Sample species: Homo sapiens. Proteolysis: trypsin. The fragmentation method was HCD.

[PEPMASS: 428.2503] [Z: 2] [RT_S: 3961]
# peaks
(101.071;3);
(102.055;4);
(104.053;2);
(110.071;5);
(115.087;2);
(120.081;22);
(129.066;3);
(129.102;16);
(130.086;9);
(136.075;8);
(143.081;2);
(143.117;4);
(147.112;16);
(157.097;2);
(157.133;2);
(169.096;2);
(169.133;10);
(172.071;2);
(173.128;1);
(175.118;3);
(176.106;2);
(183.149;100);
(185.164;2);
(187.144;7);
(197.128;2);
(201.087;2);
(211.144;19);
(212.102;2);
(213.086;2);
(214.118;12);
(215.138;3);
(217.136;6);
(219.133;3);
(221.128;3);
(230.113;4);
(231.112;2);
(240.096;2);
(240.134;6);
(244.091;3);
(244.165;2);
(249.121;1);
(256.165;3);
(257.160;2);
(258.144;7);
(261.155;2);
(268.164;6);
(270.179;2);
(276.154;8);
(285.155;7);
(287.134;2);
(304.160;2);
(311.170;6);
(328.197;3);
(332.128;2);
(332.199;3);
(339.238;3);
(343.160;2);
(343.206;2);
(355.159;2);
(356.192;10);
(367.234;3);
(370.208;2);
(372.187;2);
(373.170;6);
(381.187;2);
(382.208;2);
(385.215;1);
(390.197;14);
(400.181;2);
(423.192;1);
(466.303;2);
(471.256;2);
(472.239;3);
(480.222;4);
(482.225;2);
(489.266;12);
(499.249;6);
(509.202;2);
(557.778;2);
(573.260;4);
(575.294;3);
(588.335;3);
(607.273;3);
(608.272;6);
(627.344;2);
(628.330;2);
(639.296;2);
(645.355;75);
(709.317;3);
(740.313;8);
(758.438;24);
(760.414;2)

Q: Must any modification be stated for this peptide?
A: None to report.

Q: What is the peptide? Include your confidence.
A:
#1 PIGVVNEK - near certain

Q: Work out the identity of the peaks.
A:
102.055	E immonium
129.102	y1-H2O
130.086	y1-NH3
147.112	y1
157.097	internal GV
183.149	a2
211.144	b2
214.118	internal VN
244.091	internal NE
256.165	internal GVV
258.144	y2-H2O
268.164	b3
270.179	internal IGV
276.154	y2
339.238	a4
343.160	internal VNE
367.234	b4
370.208	internal GVVN
372.187	y3-H2O
373.170	y3-NH3
390.197	y3
466.303	b5
471.256	y4-H2O
472.239	y4-NH3
489.266	y4
588.335	y5
627.344	y6-H2O
628.330	y6-NH3
645.355	y6
758.438	y7

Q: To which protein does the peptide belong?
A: Neurobeachin-like protein 1 (NBEAL1, Q6ZS30), residues 2064 to 2071.

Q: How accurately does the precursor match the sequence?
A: The m/z calculates to 428.2504, so the error is -0.1 ppm.